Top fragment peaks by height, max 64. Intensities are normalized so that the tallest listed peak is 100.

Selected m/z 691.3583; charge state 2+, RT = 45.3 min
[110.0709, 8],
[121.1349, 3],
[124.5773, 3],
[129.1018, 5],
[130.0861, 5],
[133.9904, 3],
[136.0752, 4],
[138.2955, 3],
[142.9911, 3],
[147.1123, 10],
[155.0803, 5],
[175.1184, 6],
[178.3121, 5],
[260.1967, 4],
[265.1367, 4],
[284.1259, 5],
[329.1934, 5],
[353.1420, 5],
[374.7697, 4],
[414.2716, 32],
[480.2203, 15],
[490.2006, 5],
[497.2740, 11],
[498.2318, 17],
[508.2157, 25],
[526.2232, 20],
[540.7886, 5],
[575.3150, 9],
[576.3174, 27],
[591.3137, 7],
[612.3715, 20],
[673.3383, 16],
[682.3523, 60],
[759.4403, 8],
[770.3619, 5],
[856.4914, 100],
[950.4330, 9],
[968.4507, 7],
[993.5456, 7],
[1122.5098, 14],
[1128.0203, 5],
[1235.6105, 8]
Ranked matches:
- EATSHPFPTPGIK [near certain, 99%]
Modified residues: none | Molecular formula: C63H96N16O19 | Calculated monoisotopic mass: 1380.7038 Da | Share of listed intensity explained: 76% | Bonds covered: 9 of 12 | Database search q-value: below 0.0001 | Observed mass: 1380.702 Da | Cleavage: one end was not made by the enzyme
Fragment matches:
110.0709	H immonium
129.1018	y1-H2O
130.0861	y1-NH3
147.1123	y1
155.0803	int(PG)
260.1967	y2
284.1259	b3-H2O
414.2716	y4
497.2740	y9^2
498.2318	a5
508.2157	b5-H2O
526.2232	b5
540.7886	y10^2
591.3137	y11^2
612.3715	y6
682.3523	prec-H2O^2
759.4403	y7
770.3619	b7
856.4914	y8
950.4330	b9-H2O
968.4507	b9
993.5456	y9
1122.5098	b11
1235.6105	b12

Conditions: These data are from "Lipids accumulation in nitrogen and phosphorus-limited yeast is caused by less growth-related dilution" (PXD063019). Species listed for the study: Yarrowia lipolytica and Rhodotorula toruloides. Recorded for this sample: strain: IFO0880; material: cells; method: label-free data-dependent acquisition, Orbitrap Fusion Lumos. Proteolysis was carried out with trypsin. The method of fragmentation was HCD.